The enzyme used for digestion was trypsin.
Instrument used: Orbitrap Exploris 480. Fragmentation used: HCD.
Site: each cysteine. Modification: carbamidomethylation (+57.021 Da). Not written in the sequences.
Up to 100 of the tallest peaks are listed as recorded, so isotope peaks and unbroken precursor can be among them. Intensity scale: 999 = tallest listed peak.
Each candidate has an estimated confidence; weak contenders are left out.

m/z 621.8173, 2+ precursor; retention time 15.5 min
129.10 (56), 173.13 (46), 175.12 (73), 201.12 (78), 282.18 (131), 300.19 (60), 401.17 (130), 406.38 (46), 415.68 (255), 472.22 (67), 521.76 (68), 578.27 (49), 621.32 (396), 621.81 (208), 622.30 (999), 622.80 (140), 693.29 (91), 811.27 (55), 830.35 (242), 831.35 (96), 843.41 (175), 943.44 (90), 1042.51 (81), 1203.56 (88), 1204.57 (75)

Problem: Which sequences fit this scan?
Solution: VTVIHDACATR
Assignment confidence: 0.99
Competing matches: none

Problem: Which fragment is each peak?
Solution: 173.13 a2 | 175.12 y1 | 201.12 b2 | 282.18 b3-18 | 300.19 b3 | 415.68 y7(2+) | 472.22 y8(2+) | 521.76 y9(2+) | 578.27 y5 | 621.81 prec(2+) | 693.29 y6 | 830.35 y7 | 831.35 y7 13C | 943.44 y8 | 1042.51 y9

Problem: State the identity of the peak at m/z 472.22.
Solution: The ion observed at m/z 472.22 is y8(2+). It represents the last 8 residues (IHDACATR), charge 2+.

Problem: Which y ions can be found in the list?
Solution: y1, y5, y6, y7, y8 and y9.

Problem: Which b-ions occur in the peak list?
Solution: b2 and b3.

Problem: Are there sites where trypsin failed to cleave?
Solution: No site was missed.